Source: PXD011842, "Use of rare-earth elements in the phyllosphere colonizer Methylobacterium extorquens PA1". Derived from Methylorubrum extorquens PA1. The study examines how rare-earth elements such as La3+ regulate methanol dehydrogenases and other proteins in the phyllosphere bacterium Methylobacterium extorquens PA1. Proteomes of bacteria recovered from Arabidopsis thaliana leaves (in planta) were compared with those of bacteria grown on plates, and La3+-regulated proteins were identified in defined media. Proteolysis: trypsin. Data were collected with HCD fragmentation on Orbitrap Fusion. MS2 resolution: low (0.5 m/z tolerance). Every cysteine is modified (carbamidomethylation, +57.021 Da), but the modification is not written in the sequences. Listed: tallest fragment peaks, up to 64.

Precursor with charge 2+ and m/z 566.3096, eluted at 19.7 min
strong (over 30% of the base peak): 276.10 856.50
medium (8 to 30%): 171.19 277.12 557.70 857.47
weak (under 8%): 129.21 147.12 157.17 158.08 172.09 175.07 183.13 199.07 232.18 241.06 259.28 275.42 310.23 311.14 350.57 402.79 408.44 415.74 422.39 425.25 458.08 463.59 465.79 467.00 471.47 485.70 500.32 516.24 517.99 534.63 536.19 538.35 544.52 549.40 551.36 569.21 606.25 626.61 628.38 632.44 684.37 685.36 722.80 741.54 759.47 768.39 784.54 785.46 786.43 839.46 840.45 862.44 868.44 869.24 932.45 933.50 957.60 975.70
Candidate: RLTEAGIDTR
Probability: 0.99
Calculated mass: 1130.6044 Da
Error: +0.2 ppm
Explained intensity: 58%
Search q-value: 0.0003
Protein's organism: Methylorubrum extorquens
Precursor neutral mass: 1130.605 Da
What each peak is: 175.07 [y1], 276.10 [y2], 632.44 [y6], 975.70 [y9], 500.32 [b4], 628.38 [b6], 741.54 [b7], 856.50 [b8], 157.17 [y1-H2O], 839.46 [b8-NH3], 129.21 [a1], 857.47 [b8 isotope]